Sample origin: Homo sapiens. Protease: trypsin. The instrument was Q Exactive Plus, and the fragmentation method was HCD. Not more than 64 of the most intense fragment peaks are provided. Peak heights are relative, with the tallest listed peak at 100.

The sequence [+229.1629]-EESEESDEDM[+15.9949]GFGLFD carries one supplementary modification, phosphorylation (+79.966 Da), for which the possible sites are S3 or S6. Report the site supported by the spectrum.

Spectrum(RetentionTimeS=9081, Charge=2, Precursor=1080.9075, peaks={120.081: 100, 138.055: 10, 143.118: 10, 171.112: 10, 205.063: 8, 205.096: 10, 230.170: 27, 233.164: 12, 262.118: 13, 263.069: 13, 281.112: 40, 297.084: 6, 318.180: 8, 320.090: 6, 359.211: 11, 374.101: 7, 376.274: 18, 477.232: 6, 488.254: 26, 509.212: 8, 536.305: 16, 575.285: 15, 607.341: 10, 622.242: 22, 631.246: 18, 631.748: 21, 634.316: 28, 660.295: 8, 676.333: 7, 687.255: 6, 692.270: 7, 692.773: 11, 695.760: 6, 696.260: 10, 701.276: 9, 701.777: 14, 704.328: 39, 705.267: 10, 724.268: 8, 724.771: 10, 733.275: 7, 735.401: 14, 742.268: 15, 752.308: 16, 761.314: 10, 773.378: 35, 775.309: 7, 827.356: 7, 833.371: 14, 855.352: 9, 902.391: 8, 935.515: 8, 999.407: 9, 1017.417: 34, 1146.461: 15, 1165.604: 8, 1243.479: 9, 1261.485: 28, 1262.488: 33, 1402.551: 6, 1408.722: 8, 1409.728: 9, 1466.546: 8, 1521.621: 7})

So it is S6: [+229.1629]-EESEES[+79.9663]DEDM[+15.9949]GFGLFD. Supporting ion data: b3 at 575.285, b4 at 704.328 and b5 at 833.371. Fit: S6, not S3.

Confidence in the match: 99%
Peak labels:
120.081  F immonium
281.112  y2
704.328  b4
1017.417  b7-H3PO4
1262.488  b9-H3PO4 M+1
1261.485  b9-H3PO4
230.170  tag ion
488.254  b2
1146.461  b8-H3PO4
575.285  b3
833.371  b5
262.118  int(GFG)
359.211  b1
318.180  int(FGL)
902.391  b6-H3PO4
676.333  a4
320.090  int(DM[+15.9949]G)